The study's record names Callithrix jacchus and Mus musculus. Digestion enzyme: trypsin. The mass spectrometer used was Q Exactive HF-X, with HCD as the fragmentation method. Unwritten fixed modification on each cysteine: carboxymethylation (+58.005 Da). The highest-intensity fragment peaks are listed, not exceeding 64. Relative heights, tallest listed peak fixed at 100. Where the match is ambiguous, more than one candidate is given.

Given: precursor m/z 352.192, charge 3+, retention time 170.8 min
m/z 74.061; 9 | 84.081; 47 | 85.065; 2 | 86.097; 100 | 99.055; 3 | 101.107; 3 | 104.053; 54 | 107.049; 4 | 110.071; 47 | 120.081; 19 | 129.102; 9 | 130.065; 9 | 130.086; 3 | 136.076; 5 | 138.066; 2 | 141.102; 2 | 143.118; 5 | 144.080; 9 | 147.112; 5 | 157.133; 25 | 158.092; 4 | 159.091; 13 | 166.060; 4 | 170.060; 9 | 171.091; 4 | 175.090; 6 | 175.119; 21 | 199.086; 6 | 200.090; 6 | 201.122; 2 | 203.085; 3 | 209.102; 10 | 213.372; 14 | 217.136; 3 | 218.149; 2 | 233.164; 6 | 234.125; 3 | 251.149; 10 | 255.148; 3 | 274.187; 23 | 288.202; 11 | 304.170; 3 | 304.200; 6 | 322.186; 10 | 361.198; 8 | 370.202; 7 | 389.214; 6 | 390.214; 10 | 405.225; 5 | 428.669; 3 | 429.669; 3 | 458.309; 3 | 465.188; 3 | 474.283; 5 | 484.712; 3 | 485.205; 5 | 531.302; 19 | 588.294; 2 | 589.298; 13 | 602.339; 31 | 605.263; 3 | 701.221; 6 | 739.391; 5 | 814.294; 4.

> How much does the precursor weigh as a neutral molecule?
The m/z less the proton mass (1.00728), all multiplied by 3, is 1053.554 Da.

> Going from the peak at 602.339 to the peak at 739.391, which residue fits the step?
Peak-to-peak difference 137.052; matches histidine (H), residue mass 137.059.

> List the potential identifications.
MALHAGLWR 99%

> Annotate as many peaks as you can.
imm(L/I) = 86.097, imm(M) = 104.053, imm(H) = 110.071, y1-NH3 = 158.092, imm(W) = 159.091, a2 = 175.090, y1 = 175.119, b2 = 203.085, int(HA) = 209.102, int(LH) = 251.149, int(ALH) = 322.186, y2 = 361.198, y6++ = 370.202, y3 = 474.283, y4 = 531.302, y5 = 602.339, y6 = 739.391

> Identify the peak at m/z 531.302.
m/z 531.302 corresponds to y4, i.e. the last 4 residues (GLWR), charge 1+.

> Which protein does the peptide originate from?
Voltage-dependent calcium channel gamma-7 subunit (Cacng7, P62956, Mus musculus), residues 52 to 60; it is shared, with other genes numbering 1.

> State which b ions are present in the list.
b2.

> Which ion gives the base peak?
The annotation at m/z 86.097 is imm(L/I), which stands for the immonium ion of leucine or isoleucine.